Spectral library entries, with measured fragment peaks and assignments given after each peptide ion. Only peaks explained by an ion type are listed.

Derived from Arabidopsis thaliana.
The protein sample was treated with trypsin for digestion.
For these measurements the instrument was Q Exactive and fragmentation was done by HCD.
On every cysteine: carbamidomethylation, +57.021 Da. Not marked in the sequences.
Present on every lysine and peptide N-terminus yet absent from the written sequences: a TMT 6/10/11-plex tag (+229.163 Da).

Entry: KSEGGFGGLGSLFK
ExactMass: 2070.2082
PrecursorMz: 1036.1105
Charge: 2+
peakList:
  - [230.170, 1.000, "tag ion"]
  - [376.275, 0.678, "y1"]
  - [523.342, 0.429, "y2"]
  - [559.431, 0.159, "a1"]
  - [587.425, 0.430, "b1"]
  - [636.423, 0.154, "y3"]
  - [718.405, 0.169, "b11++"]
  - [723.460, 0.201, "y4"]
  - [780.482, 0.309, "y5"]
  - [803.499, 0.398, "b3"]
  - [917.544, 0.142, "b5"]
  - [1007.613, 0.276, "y8"]
  - [1027.102, 0.513, "p-H2O++"]
  - [1064.613, 0.137, "b6"]
  - [1121.630, 0.153, "b7"]
  - [1178.651, 0.142, "b8"]
  - [1268.717, 0.283, "y11"]
  - [1291.733, 0.200, "b9"]
  - [1348.763, 0.145, "b10"]
  - [1435.798, 0.157, "b11"]
  - [1436.811, 0.173, "b11 M+1"]
  - [1484.770, 0.239, "y13"]
  - [1548.889, 0.217, "b12"]
  - [1695.936, 0.144, "b13"]
Match confidence: very strong, 99%

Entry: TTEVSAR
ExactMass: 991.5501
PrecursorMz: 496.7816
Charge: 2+
peakList:
  - [158.092, 0.304, "y1-NH3"]
  - [159.076, 0.073, "SA internal"]
  - [175.119, 0.853, "y1"]
  - [229.130, 0.176, "y2-NH3"]
  - [230.170, 0.371, "tag ion"]
  - [246.156, 0.079, "y2"]
  - [303.222, 0.080, "a1"]
  - [316.161, 0.175, "y3-NH3"]
  - [331.218, 0.151, "b1"]
  - [333.188, 0.080, "y3"]
  - [415.227, 0.043, "y4-NH3"]
  - [487.778, 0.309, "p-H2O++"]
  - [533.314, 0.137, "a3"]
  - [543.296, 0.049, "b3-H2O"]
  - [561.307, 1.000, "b3"]
  - [632.383, 0.106, "a4"]
  - [660.377, 0.512, "b4"]
  - [662.347, 0.271, "y6"]
  - [719.411, 0.081, "a5"]
  - [729.399, 0.228, "b5-H2O"]
  - [747.410, 0.561, "b5"]
  - [800.427, 0.094, "b6-H2O"]
Match confidence: strong, 95%

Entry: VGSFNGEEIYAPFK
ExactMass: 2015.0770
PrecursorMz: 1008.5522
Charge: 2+
peakList:
  - [136.076, 0.034, "immonium Y"]
  - [230.170, 0.605, "tag ion"]
  - [301.243, 0.148, "a1"]
  - [329.238, 0.192, "b1"]
  - [376.275, 0.337, "y1"]
  - [386.260, 0.089, "b2"]
  - [445.301, 0.042, "a3"]
  - [473.292, 0.126, "b3"]
  - [523.339, 0.046, "y2"]
  - [620.397, 1.000, "y3"]
  - [691.433, 0.333, "y4"]
  - [706.410, 0.031, "a5"]
  - [734.405, 0.141, "b5"]
  - [791.425, 0.069, "b6"]
  - [854.497, 0.244, "y5"]
  - [892.476, 0.054, "a7"]
  - [920.467, 0.164, "b7"]
  - [967.581, 0.081, "y6"]
  - [999.540, 0.095, "p-H2O++"]
  - [1000.037, 0.207, "p-NH3++"]
  - [1021.511, 0.080, "a8"]
  - [1049.509, 0.392, "b8"]
  - [1096.623, 0.070, "y7"]
  - [1162.595, 0.284, "b9"]
  - [1282.685, 0.067, "y9"]
  - [1325.658, 0.224, "b10"]
  - [1396.698, 0.231, "b11"]
Match confidence: strong, 90%

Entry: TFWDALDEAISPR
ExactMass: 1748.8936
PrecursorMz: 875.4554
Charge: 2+
peakList:
  - [175.117, 0.224, "y1"]
  - [230.170, 0.877, "tag ion"]
  - [255.143, 0.360, "y2-NH3"]
  - [272.168, 0.331, "y2"]
  - [303.223, 0.253, "a1"]
  - [331.218, 0.590, "b1"]
  - [478.286, 0.459, "b2"]
  - [543.321, 0.484, "y5"]
  - [664.359, 0.223, "b3"]
  - [672.363, 0.697, "y6"]
  - [779.396, 0.972, "b4"]
  - [850.431, 0.437, "b5"]
  - [866.447, 0.354, "p-H2O++"]
  - [963.520, 0.251, "b6"]
  - [971.515, 1.000, "y9"]
  - [1078.527, 0.725, "b7"]
  - [1086.539, 0.330, "y10"]
  - [1207.586, 0.303, "b8"]
  - [1278.615, 0.474, "b9"]
  - [1419.672, 0.379, "y12"]
Match confidence: very strong, 99%

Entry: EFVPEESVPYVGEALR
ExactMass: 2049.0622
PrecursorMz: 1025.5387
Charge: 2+
peakList:
  - [175.119, 0.146, "y1"]
  - [227.101, 0.034, "PE internal"]
  - [230.170, 0.241, "tag ion"]
  - [233.126, 0.035, "PY-CO internal"]
  - [261.121, 0.045, "PY internal"]
  - [331.217, 0.139, "a1"]
  - [356.145, 0.052, "PEE internal"]
  - [359.209, 0.446, "b1"]
  - [478.286, 0.182, "a2"]
  - [506.281, 1.000, "b2"]
  - [545.302, 0.059, "y5"]
  - [577.355, 0.310, "a3"]
  - [605.350, 0.781, "b3"]
  - [617.291, 0.037, "PYVGEA internal"]
  - [831.448, 0.071, "b5"]
  - [887.462, 0.062, "y8-NH3"]
  - [904.488, 0.310, "y8"]
  - [960.491, 0.094, "b6"]
  - [1003.552, 0.080, "y9"]
  - [1016.538, 0.048, "p-H2O++"]
  - [1017.046, 0.073, "p-H2O++ M+1"]
  - [1029.499, 0.045, "b7-H2O"]
  - [1047.516, 0.127, "b7"]
  - [1090.589, 0.152, "y10"]
  - [1128.583, 0.054, "b8-H2O"]
  - [1146.581, 0.146, "b8"]
  - [1219.625, 0.087, "y11"]
  - [1348.661, 0.047, "y12"]
  - [1427.700, 0.034, "y13-H2O"]
  - [1445.727, 0.930, "y13"]
  - [1544.802, 0.083, "y14"]
  - [1691.848, 0.065, "b13"]
Match confidence: very strong, 99%